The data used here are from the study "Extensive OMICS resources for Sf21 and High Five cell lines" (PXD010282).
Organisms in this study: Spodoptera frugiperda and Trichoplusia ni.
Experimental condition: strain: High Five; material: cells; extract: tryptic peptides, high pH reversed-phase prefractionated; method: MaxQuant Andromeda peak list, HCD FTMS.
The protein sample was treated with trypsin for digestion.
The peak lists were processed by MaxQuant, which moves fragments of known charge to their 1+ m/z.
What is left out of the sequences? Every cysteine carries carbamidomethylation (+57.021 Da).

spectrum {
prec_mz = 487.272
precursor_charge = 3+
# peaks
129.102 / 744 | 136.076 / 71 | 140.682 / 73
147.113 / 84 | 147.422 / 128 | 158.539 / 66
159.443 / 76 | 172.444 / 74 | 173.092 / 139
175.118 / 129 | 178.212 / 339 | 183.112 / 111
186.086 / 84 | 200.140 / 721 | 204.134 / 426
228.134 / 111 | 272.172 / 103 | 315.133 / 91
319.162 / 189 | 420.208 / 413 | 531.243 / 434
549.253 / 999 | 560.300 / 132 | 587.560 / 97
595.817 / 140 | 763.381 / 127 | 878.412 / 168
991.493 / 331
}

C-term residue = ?
K (lysine).

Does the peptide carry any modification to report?
Nope.

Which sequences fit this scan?
- NLIKLDTIETDGK | secure

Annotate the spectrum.
y1 147.113
y2 204.134
y3 319.162
y4 420.208
y5 549.253
y7 763.381
y8 878.412
y9 991.493
y10(2+) 560.300
b2 228.134
y1-18 129.102
y5-18 531.243
a2 200.140

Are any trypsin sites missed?
It contains 1, located after K4.

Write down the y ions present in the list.
y1, y2, y3, y4, y5, y7, y8, y9 and y10.

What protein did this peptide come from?
BAG domain-containing protein Samui isoform X1 (LOC113494748, A0A7E5VL35, Trichoplusia ni), residues 436 to 448.